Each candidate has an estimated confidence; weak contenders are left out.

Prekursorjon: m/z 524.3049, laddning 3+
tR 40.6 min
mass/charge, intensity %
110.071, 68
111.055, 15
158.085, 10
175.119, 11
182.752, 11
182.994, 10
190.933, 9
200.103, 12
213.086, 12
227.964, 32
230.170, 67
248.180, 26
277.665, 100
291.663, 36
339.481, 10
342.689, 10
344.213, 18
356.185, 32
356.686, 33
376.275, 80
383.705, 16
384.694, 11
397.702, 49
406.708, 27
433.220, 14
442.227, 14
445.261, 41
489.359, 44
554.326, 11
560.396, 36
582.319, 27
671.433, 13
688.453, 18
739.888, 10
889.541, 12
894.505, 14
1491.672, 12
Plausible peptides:
1) (tmt)-NTHETAQAIK(tmt) [99%]
Modified residues: a TMT 6/10/11-plex tag on the N-terminus and a TMT 6/10/11-plex tag on K10; Chemical formula: C62[13C]8H117N17[15N]2O21; Error: +3.1 ppm; Share of listed intensity explained: 63%; Cleavages seen: 9 of 9; Species: Drosophila melanogaster
Labelled peaks:
ion	m/z
immonium H	110.071
internal AQ	200.103
whole tag	230.170
b(3)++	291.663
b(1)	344.213
b(4)++	356.185
y(1)	376.275
b(5)-H2O++	397.702
b(5)++	406.708
b(6)-H2O++	433.220
b(6)++	442.227
b(2)	445.261
y(2)	489.359
a(3)	554.326
y(3)	560.396
b(3)	582.319
y(4)-NH3	671.433
y(4)	688.453

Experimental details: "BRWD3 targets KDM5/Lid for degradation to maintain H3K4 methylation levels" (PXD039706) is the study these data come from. Sample source (organism): Drosophila melanogaster. The sample: material: embryos; time: 18-24 h after egg laying; extract: anti-HA immunoprecipitation; mixed conditions: BRWD3-HA IP and Oregon-R control IP, 3 replicates each. Peptides were produced with trypsin as the protease. Spectra from Orbitrap Fusion, fragmentation method HCD.